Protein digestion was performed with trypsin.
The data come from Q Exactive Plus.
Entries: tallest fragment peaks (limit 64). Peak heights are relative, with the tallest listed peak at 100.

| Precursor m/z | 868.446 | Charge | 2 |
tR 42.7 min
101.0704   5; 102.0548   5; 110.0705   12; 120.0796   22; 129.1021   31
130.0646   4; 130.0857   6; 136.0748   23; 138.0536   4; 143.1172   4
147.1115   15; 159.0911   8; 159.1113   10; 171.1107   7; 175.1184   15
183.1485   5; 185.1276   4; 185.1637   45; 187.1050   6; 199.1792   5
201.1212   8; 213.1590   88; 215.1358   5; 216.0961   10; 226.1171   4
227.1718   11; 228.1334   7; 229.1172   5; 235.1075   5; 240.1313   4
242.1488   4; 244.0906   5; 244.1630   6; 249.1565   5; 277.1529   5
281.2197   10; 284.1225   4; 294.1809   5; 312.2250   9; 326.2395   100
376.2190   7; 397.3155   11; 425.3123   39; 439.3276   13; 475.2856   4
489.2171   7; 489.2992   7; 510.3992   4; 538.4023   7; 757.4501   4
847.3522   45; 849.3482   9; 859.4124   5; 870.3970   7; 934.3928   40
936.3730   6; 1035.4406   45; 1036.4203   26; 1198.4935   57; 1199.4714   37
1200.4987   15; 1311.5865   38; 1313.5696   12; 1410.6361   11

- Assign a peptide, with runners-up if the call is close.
  VILVLYTSPTC[Carbamidomethyl]GPC[Carbamidomethyl]R
How sure: 99%
Not ruled out: none in contention

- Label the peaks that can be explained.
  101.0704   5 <unknown>; 102.0548   5 <unknown>; 110.0705   12 <unknown>; 120.0796   22 <unknown>; 129.1021   31 <unknown>
130.0646   4 <unknown>; 130.0857   6 <unknown>; 136.0748   23 <imm Y>; 138.0536   4 <unknown>; 143.1172   4 <unknown>
147.1115   15 <unknown>; 159.0911   8 <unknown>; 159.1113   10 <unknown>; 171.1107   7 <unknown>; 175.1184   15 <y1>
183.1485   5 <unknown>; 185.1276   4 <unknown>; 185.1637   45 <a2>; 187.1050   6 <unknown>; 199.1792   5 <unknown>
201.1212   8 <unknown>; 213.1590   88 <b2>; 215.1358   5 <unknown>; 216.0961   10 <unknown>; 226.1171   4 <unknown>
227.1718   11 <unknown>; 228.1334   7 <unknown>; 229.1172   5 <unknown>; 235.1075   5 <unknown>; 240.1313   4 <unknown>
242.1488   4 <unknown>; 244.0906   5 <unknown>; 244.1630   6 <unknown>; 249.1565   5 <internal-LY-CO>; 277.1529   5 <internal-LY>
281.2197   10 <unknown>; 284.1225   4 <unknown>; 294.1809   5 <unknown>; 312.2250   9 <unknown>; 326.2395   100 <b3>
376.2190   7 <internal-VLY>; 397.3155   11 <a4>; 425.3123   39 <b4>; 439.3276   13 <internal-ILVL>; 475.2856   4 <unknown>
489.2171   7 <y4>; 489.2992   7 <unknown>; 510.3992   4 <a5>; 538.4023   7 <b5>; 757.4501   4 <unknown>
847.3522   45 <y7>; 849.3482   9 <unknown>; 859.4124   5 <unknown>; 870.3970   7 <unknown>; 934.3928   40 <y8>
936.3730   6 <unknown>; 1035.4406   45 <y9>; 1036.4203   26 <unknown>; 1198.4935   57 <y10>; 1199.4714   37 <unknown>
1200.4987   15 <unknown>; 1311.5865   38 <y11>; 1313.5696   12 <unknown>; 1410.6361   11 <y12>

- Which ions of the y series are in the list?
  y1, y4, y7, y8, y9, y10, y11 and y12.